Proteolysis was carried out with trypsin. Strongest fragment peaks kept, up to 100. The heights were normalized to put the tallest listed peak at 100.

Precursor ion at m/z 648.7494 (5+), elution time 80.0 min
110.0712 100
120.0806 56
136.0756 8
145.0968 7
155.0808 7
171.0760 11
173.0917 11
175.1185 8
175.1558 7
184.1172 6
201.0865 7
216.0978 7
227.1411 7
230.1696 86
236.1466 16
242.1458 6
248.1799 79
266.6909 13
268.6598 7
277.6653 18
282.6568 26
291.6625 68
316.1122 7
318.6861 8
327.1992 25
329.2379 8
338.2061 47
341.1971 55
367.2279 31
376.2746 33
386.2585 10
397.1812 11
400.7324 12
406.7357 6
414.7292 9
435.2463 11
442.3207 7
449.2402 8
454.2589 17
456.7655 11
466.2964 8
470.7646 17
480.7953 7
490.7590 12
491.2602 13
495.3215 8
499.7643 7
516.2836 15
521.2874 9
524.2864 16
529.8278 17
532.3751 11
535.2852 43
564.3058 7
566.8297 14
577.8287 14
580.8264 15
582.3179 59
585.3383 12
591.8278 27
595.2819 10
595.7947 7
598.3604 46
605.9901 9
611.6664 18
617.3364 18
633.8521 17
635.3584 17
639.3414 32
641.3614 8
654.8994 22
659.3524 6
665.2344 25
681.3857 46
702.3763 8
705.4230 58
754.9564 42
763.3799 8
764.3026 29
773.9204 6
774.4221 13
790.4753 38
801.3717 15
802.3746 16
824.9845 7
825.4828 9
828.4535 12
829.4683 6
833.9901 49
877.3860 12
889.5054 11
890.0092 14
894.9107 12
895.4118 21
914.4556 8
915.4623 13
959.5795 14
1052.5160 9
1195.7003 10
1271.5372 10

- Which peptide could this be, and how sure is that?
  (+229.16)-HSQVFSTAEDNQSAVTIHVLQGERK(+229.16) (99%)

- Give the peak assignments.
  110.0712 H immonium; 120.0806 F immonium; 145.0968 internal TA-CO; 155.0808 internal TA-H2O; 173.0917 internal TA; 184.1172 b1(2+); 201.0865 internal AE; 216.0978 internal SQ; 230.1696 whole tag; 266.6909 y2(2+); 282.6568 b3-H2O(2+); 291.6625 b3(2+); 316.1122 internal AED; 341.1971 b4(2+); 367.2279 b1; 376.2746 y1; 414.7292 b5(2+); 449.2402 b6-H2O(2+); 454.2589 b2; 499.7643 b7-H2O(2+); 529.8278 y7(2+); 532.3751 y2; 535.2852 b8-H2O(2+); 564.3058 b3-H2O; 582.3179 b3; 598.3604 y8(2+); 654.8994 y9(2+); 681.3857 b4; 705.4230 y10(2+); 754.9564 y11(2+); 790.4753 y12(2+); 824.9845 y13-H2O(2+); 825.4828 y13-NH3(2+); 828.4535 b5; 829.4683 y5-NH3; 833.9901 y13(2+); 889.5054 y14-NH3(2+); 890.0092 y14-NH3(2+) 13C; 959.5795 y6; 1195.7003 y8